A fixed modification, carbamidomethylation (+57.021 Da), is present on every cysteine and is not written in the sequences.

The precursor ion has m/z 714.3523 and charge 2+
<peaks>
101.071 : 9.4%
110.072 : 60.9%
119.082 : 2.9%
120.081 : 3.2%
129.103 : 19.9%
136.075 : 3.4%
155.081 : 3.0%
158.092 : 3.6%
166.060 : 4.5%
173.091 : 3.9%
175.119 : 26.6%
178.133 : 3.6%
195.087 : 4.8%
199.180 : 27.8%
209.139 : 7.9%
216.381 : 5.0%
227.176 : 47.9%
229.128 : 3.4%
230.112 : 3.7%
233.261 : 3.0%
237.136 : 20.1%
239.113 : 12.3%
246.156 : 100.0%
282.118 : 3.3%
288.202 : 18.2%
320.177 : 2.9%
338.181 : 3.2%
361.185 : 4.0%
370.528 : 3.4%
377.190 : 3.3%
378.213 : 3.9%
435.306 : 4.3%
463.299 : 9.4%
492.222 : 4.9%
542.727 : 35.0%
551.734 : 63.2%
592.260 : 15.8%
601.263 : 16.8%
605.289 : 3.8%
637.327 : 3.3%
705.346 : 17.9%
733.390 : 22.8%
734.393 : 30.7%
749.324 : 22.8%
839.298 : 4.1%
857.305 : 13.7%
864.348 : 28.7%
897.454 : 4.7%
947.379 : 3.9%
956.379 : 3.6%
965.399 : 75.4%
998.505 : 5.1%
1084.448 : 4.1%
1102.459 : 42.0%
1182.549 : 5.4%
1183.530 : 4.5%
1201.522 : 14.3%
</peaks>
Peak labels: 246.156 -> y2+ | 965.399 -> y8+ | 551.734 -> y9++ | 110.072 -> imm H | 227.176 -> b2+ | 1102.459 -> y9+ | 542.727 -> y9-H2O++ | 864.348 -> y7+ | 199.180 -> a2+ | 175.119 -> y1+ | 749.324 -> y6+ | 237.136 -> internal VH | 705.346 -> prec-H2O++ | 601.263 -> y10++ | 592.260 -> y10-H2O++ | 1201.522 -> y10+ | 239.113 -> internal HT | 463.299 -> b4+ | 101.071 -> imm Q | 209.139 -> internal VH-CO | 1182.549 -> b10+ | 492.222 -> y4+ | 1183.530 -> y10-H2O+ | 435.306 -> a4+ | 1084.448 -> y9-H2O+ | 361.185 -> y3+ | 947.379 -> y8-H2O+ | 158.092 -> y1-NH3+ | 229.128 -> y2-NH3+ | 338.181 -> internal VHT
Proposed peptide: LLVHTDQEMDAR (almost certain)
PTMs: none; Calculated monoisotopic mass: 1426.6875 Da; Share of listed intensity explained: 79%; Backbone bonds with an ion: 9 of 11; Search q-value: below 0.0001; Species: Frankia alni; Precursor neutral mass: 1426.690 Da

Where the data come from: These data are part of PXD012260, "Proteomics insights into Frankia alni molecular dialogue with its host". The sample originates from Frankia alni ACN14a. Sample conditions: strain: ACN14a. The protease here was trypsin. Spectra from Q Exactive.